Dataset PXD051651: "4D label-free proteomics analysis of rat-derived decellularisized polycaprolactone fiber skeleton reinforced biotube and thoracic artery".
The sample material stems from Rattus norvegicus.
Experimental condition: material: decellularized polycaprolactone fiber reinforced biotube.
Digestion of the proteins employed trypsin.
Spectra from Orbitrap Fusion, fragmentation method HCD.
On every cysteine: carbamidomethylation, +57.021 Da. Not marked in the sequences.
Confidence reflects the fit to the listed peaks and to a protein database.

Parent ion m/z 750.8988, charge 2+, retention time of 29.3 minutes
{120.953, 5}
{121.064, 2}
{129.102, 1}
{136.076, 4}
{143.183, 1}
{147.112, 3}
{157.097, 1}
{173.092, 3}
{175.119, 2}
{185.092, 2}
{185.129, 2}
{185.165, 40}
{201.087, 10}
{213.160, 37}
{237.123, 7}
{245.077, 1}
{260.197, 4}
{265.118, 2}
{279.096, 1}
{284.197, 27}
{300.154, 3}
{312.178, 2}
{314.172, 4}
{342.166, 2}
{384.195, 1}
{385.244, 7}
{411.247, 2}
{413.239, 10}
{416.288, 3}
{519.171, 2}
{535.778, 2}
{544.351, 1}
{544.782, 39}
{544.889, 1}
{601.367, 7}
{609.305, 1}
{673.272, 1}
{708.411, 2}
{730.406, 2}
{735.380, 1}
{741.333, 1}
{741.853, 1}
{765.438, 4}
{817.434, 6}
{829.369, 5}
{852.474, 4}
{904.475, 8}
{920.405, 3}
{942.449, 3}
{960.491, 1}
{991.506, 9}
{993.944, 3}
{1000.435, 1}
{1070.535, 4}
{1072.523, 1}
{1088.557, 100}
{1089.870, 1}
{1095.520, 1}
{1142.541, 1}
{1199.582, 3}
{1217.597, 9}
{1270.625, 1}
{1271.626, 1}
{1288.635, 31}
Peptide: VIAEPSSSEGQGVLK
Probability correct: 99%
Mods: none; Mass error: -0.1 ppm; Backbone bonds with an ion: 13 of 14; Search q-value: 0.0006; Measured neutral mass: 1499.783 Da; Order not shown by the fragments: V1-I2
Matched peaks: 147.112: y1, 260.197: y2, 416.288: y4, 544.351: y5, 601.367: y6, 730.406: y7, 817.434: y8, 904.475: y9, 991.506: y10, 1088.557: y11, 544.782: y11(2+), 1217.597: y12, 609.305: y12(2+), 1288.635: y13, 213.160: b2, 284.197: b3, 413.239: b4, 1142.541: b12, 129.102: y1-H2O, 1070.535: y11-H2O, 535.778: y11-H2O(2+), 1199.582: y12-H2O, 1270.625: y13-H2O, 185.165: a2, 385.244: a4, 157.097: internal GV, 173.092: internal AE-CO, 185.092: internal PS, 185.129: internal IA, 201.087: internal AE, 314.172: internal IAE, 1271.626: y13-H2O iso1